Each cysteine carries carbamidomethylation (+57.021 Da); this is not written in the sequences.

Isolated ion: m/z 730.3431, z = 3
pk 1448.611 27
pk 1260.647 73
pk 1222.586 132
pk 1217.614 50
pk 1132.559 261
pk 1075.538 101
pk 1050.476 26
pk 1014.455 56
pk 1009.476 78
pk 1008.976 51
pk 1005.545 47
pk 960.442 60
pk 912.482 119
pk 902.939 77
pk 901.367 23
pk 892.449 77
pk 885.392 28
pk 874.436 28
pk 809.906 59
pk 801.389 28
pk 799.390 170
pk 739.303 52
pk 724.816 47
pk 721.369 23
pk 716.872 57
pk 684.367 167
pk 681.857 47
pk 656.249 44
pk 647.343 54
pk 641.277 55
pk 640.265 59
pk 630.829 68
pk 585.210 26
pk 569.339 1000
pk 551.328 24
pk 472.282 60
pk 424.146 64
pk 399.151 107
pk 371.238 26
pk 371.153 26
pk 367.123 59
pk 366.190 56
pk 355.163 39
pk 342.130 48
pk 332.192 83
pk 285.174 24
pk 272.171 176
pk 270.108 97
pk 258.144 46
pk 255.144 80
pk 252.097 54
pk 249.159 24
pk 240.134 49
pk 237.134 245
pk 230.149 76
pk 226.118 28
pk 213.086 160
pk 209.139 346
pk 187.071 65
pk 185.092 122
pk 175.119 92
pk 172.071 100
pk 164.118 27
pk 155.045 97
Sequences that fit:
- GNPDGEGEATKGYLDDPTVPR as its M+1 isotope (prob. 0.90)
Protein match: Glucose-6-phosphate 1-dehydrogenase (G6PD, P11413)
Residues: 310-330
Taxon: Homo sapiens
Observed mass: 2188.007 Da (M+1 peak)
Peak assignments:
pk 1448.611 27 (?)
pk 1260.647 73 (y(11))
pk 1222.586 132 (?)
pk 1217.614 50 (?)
pk 1132.559 261 (y(10))
pk 1075.538 101 (y(9))
pk 1050.476 26 (?)
pk 1014.455 56 (?)
pk 1009.476 78 (y(19)^2+ iso1)
pk 1008.976 51 (y(19)^2+)
pk 1005.545 47 (?)
pk 960.442 60 (y(18)^2+)
pk 912.482 119 (y(8))
pk 902.939 77 (y(17)^2+)
pk 901.367 23 (?)
pk 892.449 77 (?)
pk 885.392 28 (?)
pk 874.436 28 (y(16)^2+)
pk 809.906 59 (y(15)^2+)
pk 801.389 28 (y(15)-NH3^2+)
pk 799.390 170 (y(7))
pk 739.303 52 (?)
pk 724.816 47 (?)
pk 721.369 23 (?)
pk 716.872 57 (y(13)^2+)
pk 684.367 167 (y(6))
pk 681.857 47 (?)
pk 656.249 44 (?)
pk 647.343 54 (?)
pk 641.277 55 (?)
pk 640.265 59 (?)
pk 630.829 68 (y(11)^2+)
pk 585.210 26 (PDGEGE internal)
pk 569.339 1000 (y(5))
pk 551.328 24 (y(5)-H2O)
pk 472.282 60 (y(4))
pk 424.146 64 (b(5)-NH3)
pk 399.151 107 (PDGE internal)
pk 371.238 26 (y(3))
pk 371.153 26 (?)
pk 367.123 59 (b(4)-NH3)
pk 366.190 56 (?)
pk 355.163 39 (?)
pk 342.130 48 (?)
pk 332.192 83 (?)
pk 285.174 24 (y(5)^2+)
pk 272.171 176 (y(2))
pk 270.108 97 (PDG internal)
pk 258.144 46 (?)
pk 255.144 80 (y(2)-NH3)
pk 252.097 54 (b(3)-NH3)
pk 249.159 24 (?)
pk 240.134 49 (?)
pk 237.134 245 (?)
pk 230.149 76 (TK internal)
pk 226.118 28 (?)
pk 213.086 160 (PD internal)
pk 209.139 346 (?)
pk 187.071 65 (GE internal)
pk 185.092 122 (PD-CO internal)
pk 175.119 92 (y(1))
pk 172.071 100 (b(2))
pk 164.118 27 (?)
pk 155.045 97 (b(2)-NH3)

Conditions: Origin (species): Homo sapiens. Sample details: clinical group: rheumatoid arthritis; material: CD14+ monocytes; treatment: tocilizumab; time: 4 months; method: LC-MS/MS Q Exactive. These are HCD spectra.